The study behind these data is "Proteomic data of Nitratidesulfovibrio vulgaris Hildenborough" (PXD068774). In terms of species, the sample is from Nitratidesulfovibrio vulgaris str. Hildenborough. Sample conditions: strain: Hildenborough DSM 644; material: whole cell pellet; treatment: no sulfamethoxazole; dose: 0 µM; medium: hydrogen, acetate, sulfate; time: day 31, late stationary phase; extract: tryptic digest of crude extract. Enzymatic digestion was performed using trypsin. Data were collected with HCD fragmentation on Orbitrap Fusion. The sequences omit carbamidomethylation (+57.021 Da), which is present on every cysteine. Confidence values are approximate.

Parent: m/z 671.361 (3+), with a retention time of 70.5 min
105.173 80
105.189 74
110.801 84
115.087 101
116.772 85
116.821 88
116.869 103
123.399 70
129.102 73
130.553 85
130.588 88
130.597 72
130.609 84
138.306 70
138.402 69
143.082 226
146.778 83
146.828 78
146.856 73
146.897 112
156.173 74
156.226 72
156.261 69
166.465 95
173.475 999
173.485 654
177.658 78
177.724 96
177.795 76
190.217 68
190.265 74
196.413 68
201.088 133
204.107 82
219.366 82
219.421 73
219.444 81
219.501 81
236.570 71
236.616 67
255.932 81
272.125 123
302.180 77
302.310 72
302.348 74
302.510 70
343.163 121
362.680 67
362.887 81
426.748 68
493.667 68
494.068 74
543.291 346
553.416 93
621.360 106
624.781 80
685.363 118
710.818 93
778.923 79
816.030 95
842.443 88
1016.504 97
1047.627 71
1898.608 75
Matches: {"AAEALAVLEKTETAAPEAAR": 0.90}
Modified residues: none
Chemical formula: C86H146N24O31
Matched intensity: 17%
Bond coverage: 7 of 19
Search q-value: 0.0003
Species: Nitratidesulfovibrio vulgaris
Neutral mass: 2011.061 Da
Annotation:
ion	m/z
y5	543.291
y7	685.363
y10	1016.504
y15++	778.923
b2	143.082
b3	272.125
b4	343.163
a2	115.087